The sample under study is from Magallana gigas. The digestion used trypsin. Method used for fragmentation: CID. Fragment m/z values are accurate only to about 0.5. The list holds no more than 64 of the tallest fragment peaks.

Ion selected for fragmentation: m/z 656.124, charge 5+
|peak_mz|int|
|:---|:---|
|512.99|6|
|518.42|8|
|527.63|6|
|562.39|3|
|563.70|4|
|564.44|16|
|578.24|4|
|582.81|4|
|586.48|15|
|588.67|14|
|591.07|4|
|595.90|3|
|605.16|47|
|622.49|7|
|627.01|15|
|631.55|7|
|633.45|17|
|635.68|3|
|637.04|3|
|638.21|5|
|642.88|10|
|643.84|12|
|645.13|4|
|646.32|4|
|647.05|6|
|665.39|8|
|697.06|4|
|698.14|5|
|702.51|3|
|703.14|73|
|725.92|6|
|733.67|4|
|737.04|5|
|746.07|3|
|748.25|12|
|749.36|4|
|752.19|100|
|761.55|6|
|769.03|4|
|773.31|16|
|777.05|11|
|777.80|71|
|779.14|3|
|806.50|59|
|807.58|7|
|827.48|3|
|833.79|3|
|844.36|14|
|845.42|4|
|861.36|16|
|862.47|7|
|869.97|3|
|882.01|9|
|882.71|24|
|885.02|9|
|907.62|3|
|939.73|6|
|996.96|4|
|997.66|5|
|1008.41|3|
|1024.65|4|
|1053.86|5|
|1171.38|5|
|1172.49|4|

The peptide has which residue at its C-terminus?
Residue: lysine (K).

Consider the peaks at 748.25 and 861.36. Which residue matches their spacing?
Here the gap is 113.11, a match for leucine or isoleucine (L/I) with its residue mass of 113.08.

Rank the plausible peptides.
AVYNNADIYM(ox)LDDPLSAVDSHVGKHIFQK (0.99)

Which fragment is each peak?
[(518.42, "y14(3+) or y4-17"), (586.48, "b10(2+)"), (588.67, "y16(3+)"), (627.01, "y17(3+)"), (633.45, "b6"), (642.88, "b11(2+)"), (665.39, "y18(3+)"), (703.14, "y19(3+)"), (748.25, "b7"), (749.36, "b7 iso1"), (752.19, "y20(3+)"), (777.05, "y14(2+)"), (806.50, "b14(2+)"), (844.36, "b8-17"), (845.42, "b8-17 iso1"), (861.36, "b8"), (862.47, "b8 iso1"), (882.01, "y16(2+)"), (996.96, "y18(2+)"), (1171.38, "b10"), (1172.49, "b10 iso1")]

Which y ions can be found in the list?
y14, y16, y17, y18, y19 and y20.

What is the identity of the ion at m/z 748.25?
m/z 748.25 represents b7, namely the first 7 residues (AVYNNAD), charge 1+.

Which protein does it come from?
ABC-type glutathione-S-conjugate transporter (A0A8W8KS48), residues 797 to 825 (shared; other genes: 1).

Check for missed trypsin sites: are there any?
1 altogether: after K24.